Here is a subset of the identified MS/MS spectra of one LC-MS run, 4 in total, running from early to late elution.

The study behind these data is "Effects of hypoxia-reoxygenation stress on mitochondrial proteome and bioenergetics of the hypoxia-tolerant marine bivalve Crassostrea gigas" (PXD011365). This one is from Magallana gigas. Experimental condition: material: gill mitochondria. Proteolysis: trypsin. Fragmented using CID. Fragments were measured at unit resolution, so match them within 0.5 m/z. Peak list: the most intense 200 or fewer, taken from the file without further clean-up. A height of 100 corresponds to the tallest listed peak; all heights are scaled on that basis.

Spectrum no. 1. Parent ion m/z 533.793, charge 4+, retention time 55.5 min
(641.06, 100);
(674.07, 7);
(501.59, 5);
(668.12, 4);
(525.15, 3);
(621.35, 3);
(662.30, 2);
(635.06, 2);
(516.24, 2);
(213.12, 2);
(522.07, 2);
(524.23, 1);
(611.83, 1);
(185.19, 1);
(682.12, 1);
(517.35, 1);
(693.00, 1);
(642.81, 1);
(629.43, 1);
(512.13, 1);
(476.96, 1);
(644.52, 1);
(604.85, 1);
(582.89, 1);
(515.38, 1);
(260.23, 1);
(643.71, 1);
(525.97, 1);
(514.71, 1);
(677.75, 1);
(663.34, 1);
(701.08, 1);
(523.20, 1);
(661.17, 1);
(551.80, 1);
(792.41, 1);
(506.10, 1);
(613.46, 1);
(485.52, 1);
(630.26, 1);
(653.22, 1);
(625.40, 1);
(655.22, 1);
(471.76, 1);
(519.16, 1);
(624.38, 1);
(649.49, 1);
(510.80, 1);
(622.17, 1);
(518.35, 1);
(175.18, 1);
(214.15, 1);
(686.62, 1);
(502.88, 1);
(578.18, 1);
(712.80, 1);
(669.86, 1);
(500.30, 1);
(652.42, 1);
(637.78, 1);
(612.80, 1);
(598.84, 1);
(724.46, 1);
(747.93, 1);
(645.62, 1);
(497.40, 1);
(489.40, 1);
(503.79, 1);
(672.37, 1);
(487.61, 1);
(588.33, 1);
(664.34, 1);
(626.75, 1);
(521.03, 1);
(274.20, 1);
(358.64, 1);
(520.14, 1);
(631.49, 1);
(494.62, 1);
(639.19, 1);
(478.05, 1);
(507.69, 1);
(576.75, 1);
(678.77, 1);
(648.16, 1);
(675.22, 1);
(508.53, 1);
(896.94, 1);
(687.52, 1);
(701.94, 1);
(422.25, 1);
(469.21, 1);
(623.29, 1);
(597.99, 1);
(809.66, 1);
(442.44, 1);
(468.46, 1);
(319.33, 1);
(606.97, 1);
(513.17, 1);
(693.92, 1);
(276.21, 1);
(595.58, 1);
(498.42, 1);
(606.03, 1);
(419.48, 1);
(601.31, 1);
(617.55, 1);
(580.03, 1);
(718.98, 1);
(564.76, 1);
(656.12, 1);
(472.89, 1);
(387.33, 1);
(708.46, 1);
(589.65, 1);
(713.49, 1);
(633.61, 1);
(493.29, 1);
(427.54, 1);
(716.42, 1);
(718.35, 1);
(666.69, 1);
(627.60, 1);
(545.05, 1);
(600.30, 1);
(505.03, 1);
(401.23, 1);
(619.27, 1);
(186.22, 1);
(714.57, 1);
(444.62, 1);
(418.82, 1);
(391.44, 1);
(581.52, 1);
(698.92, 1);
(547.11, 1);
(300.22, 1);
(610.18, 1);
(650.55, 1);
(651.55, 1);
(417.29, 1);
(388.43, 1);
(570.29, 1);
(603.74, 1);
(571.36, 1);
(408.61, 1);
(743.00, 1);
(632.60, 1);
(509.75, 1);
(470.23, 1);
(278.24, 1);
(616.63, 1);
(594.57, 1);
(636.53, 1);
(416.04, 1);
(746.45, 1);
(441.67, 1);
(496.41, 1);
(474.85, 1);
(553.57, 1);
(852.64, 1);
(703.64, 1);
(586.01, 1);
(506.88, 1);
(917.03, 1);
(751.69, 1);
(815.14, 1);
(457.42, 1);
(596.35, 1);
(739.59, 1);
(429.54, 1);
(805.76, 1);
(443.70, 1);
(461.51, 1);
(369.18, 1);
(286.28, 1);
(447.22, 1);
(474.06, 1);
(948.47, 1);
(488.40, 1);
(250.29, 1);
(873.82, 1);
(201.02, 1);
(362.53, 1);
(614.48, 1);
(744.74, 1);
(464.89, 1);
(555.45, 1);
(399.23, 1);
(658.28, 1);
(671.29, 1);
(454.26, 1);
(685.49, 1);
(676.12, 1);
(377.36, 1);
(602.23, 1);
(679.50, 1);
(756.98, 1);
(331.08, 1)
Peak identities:
mz,ion
641.06,y18+++
213.12,b2
516.24,b5
Suggested sequence: IVSSEDVGKDEASVQSLLKK
Assignment confidence: fairly confident
Modified residues: none | Formula: C91H158N24O34 | Precursor neutral mass: 2131.143 Da

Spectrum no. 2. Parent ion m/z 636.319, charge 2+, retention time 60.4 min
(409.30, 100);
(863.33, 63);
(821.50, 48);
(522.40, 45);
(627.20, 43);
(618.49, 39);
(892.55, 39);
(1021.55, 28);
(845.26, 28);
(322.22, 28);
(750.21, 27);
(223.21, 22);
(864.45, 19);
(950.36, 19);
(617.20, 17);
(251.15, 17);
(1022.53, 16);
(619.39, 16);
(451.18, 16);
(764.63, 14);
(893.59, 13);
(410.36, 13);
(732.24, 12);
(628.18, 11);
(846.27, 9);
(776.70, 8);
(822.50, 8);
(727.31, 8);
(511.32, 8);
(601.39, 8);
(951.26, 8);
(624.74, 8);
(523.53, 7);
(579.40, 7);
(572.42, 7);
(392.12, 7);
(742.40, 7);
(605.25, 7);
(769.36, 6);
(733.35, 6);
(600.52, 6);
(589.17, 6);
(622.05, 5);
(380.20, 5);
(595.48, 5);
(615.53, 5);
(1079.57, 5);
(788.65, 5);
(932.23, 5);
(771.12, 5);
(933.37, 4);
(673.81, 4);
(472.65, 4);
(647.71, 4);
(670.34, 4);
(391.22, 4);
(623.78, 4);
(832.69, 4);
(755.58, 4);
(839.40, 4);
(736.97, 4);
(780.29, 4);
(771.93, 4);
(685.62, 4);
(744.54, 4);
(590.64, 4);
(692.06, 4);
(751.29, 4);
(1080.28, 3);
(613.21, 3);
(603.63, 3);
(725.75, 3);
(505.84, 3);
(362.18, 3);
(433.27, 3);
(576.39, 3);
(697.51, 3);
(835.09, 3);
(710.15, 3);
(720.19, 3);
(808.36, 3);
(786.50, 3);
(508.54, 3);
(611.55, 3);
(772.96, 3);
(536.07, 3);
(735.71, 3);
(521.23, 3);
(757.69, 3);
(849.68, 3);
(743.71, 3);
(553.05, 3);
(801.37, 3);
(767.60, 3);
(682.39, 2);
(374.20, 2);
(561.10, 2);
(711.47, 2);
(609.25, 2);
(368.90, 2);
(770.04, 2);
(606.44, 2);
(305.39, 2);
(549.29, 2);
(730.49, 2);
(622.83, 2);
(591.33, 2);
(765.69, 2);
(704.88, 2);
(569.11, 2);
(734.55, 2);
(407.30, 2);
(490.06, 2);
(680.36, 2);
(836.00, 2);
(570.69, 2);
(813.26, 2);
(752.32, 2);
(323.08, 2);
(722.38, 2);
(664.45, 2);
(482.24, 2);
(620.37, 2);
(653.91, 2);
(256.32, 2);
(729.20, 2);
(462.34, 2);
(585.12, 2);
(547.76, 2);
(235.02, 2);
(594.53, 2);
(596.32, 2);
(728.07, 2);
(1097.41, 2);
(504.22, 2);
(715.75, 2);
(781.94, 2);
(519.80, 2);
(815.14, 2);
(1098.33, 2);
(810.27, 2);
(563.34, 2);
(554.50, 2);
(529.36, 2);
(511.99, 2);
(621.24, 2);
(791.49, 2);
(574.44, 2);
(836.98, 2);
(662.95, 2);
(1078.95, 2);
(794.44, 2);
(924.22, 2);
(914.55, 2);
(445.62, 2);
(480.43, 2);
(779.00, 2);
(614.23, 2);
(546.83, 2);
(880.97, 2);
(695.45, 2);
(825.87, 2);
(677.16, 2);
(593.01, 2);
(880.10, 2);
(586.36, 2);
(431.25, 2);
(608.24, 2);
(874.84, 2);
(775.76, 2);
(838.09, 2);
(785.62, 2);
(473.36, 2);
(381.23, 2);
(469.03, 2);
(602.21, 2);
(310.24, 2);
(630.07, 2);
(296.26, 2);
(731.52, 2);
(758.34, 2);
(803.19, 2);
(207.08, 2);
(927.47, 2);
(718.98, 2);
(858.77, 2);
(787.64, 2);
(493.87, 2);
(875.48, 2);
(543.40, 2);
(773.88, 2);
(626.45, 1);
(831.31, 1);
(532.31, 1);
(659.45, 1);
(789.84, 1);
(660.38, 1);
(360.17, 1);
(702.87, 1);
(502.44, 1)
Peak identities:
mz,ion
322.22,y2
409.30,y3
522.40,y4
764.63,y6
821.50,y7
892.55,y8
1021.55,y9
511.32,y9++
251.15,b2
380.20,b3
451.18,b4
863.33,b8
950.36,b9
391.22,y3-H2O
362.18,b3-H2O
433.27,b4-H2O
1079.57,b10-H2O
223.21,a2
627.20,precursor-H2O++
381.23,b3 M+1
410.36,y3 M+1
523.53,y4 M+1
765.69,y6 M+1
822.50,y7 M+1
864.45,b8 M+1
893.59,y8 M+1
951.26,b9 M+1
1022.53,y9 M+1
Suggested sequence: SYEAGELLSFR
Assignment confidence: confident
Modified residues: none | Formula: C57H86N14O19 | Precursor neutral mass: 1270.623 Da

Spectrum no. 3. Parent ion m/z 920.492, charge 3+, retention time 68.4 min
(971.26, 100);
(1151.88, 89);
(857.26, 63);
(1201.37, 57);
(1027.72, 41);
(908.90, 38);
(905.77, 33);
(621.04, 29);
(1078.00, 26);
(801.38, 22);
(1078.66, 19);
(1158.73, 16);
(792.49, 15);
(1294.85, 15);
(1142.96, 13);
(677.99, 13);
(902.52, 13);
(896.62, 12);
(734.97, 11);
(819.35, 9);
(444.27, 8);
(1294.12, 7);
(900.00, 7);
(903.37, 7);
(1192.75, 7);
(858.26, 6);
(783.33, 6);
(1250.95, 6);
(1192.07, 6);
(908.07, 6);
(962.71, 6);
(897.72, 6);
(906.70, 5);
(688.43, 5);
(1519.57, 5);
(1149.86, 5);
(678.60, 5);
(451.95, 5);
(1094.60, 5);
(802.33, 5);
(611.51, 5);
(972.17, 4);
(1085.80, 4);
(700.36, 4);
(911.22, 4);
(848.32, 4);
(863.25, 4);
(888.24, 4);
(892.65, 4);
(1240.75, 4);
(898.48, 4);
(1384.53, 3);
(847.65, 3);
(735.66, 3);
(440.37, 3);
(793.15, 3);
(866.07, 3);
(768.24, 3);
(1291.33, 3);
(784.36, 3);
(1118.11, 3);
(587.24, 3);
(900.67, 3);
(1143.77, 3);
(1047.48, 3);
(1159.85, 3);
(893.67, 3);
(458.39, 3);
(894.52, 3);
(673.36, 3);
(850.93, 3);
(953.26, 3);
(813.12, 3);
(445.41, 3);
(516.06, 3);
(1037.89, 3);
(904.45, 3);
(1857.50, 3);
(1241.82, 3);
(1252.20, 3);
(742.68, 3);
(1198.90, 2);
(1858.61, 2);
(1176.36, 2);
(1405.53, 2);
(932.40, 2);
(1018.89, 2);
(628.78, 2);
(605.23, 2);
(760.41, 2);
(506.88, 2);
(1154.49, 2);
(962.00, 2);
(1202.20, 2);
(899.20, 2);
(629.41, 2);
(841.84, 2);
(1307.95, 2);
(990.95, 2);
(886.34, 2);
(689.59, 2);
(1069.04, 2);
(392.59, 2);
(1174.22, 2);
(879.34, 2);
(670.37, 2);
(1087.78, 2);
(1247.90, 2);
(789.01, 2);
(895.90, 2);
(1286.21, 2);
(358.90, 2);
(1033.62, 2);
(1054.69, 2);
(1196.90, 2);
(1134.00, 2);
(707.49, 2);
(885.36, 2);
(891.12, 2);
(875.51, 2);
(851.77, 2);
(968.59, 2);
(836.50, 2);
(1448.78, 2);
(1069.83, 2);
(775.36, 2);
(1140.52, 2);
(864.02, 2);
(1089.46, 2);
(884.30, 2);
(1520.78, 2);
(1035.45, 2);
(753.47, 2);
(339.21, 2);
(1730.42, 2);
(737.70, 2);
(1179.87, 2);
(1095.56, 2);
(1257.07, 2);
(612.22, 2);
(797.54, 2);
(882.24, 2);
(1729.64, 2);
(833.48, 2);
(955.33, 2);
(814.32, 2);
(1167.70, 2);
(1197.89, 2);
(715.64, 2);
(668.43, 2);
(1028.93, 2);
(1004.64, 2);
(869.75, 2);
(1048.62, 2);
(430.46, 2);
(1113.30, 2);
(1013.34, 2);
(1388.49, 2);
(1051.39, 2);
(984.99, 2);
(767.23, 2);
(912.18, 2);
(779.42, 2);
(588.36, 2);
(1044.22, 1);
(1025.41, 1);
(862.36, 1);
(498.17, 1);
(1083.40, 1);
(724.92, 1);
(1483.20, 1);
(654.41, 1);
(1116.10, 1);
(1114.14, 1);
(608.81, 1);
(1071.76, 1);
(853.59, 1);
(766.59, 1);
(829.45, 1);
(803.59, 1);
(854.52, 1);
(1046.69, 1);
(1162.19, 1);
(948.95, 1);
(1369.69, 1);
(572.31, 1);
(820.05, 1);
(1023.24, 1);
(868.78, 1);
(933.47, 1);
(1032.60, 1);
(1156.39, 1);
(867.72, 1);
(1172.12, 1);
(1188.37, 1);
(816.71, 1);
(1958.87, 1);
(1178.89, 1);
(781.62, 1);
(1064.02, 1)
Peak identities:
mz,ion
444.27,y4
673.36,y6
902.52,y8
1240.75,y11
621.04,y11++
677.99,y12++
734.97,y13++
792.49,y14++
857.26,y15++
971.26,y17++
1027.72,y18++
1078.00,y19++
1151.88,y20++
1201.37,y21++
1294.12,y23++
605.23,b6
819.35,b8
932.40,b9
1047.48,b10
1405.53,b13
1519.57,b14
1158.73,b21++
587.24,b6-H2O
801.38,y7 or b8-H2O
905.77,y16-H2O++ or y16-NH3++
1142.96,y20-H2O++ or y20-NH3++
445.41,y4 M+1
588.36,b6-H2O M+1
903.37,y8 M+1
933.47,b9 M+1
1048.62,b10 M+1
1241.82,y11 M+1
Suggested sequence: ATSVVFTLLDEDNNPIQTQTKPVTK
Assignment confidence: confident
Modified residues: none | Formula: C121H199N31O42 | Precursor neutral mass: 2758.454 Da

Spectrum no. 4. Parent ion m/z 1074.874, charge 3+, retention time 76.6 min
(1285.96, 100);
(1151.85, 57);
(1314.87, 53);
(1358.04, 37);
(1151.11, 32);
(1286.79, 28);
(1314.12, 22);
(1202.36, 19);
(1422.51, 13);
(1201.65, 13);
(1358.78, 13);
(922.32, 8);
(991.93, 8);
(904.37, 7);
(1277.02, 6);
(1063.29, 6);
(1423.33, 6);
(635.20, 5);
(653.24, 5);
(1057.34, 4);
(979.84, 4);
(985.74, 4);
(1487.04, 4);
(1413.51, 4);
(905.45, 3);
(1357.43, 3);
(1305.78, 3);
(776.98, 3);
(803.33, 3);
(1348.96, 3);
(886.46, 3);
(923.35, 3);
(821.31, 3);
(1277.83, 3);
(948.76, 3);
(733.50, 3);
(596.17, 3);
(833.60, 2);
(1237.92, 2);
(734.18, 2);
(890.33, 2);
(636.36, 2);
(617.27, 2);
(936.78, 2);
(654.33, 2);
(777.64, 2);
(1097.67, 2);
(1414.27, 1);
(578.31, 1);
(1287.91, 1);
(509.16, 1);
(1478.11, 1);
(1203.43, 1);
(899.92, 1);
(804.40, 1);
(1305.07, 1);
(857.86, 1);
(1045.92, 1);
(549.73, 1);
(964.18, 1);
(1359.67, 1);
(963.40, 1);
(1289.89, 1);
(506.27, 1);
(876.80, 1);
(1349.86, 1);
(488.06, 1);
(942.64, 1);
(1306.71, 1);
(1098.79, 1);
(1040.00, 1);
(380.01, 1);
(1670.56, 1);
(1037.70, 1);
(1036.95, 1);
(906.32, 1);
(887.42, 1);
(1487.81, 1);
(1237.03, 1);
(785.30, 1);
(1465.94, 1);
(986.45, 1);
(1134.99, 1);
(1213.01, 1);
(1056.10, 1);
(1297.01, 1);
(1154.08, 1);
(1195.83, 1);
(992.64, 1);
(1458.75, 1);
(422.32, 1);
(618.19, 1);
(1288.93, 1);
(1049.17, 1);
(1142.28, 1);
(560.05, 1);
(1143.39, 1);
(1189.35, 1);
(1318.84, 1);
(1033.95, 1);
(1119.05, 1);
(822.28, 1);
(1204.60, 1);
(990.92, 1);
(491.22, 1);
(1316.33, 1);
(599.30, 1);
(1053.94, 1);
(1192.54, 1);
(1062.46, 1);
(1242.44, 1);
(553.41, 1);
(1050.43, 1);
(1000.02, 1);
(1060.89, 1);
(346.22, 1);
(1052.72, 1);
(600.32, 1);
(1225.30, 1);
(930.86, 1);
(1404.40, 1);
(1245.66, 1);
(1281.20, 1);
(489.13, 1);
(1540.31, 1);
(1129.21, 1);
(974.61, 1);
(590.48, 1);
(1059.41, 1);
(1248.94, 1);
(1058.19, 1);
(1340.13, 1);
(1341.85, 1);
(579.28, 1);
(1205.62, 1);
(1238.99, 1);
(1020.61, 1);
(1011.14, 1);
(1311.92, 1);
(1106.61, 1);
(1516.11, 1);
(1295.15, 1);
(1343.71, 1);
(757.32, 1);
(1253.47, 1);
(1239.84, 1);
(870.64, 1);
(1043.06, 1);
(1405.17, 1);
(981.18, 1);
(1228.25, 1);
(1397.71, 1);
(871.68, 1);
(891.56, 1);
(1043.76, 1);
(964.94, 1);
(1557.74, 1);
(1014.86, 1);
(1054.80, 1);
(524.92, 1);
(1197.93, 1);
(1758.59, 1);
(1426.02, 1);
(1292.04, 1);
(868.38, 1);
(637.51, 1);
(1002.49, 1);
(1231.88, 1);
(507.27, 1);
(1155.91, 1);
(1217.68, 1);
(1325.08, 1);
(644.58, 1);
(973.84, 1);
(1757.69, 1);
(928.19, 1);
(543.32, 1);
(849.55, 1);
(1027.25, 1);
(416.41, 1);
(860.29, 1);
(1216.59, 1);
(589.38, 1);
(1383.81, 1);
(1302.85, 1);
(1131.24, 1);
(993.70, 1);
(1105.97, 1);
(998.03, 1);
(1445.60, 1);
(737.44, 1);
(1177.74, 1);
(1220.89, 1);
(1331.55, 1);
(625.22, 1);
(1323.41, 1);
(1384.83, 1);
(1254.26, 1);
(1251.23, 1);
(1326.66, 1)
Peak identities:
mz,ion
733.50,y14++
776.98,y15++
833.60,y16++
890.33,y17++
1151.11,y21++
1201.65,y22++
1285.96,y24++
1314.12,y25++
1358.04,y26++
1422.51,y27++
948.76,y27+++
991.93,y28+++
596.17,b5
653.24,b6
821.31,b8
922.32,b9
635.20,b6-H2O
803.33,b8-H2O
904.37,b9-H2O
636.36,b6-H2O M+1
654.33,b6 M+1
804.40,b8-H2O M+1
822.28,b8 M+1
905.45,b9-H2O M+1
923.35,b9 M+1
Suggested sequence: SYEESGPATPMFFILSPGVDPLKDVEALGR
Assignment confidence: fairly confident
Modified residues: none | Formula: C146H224N34O46S | Precursor neutral mass: 3221.600 Da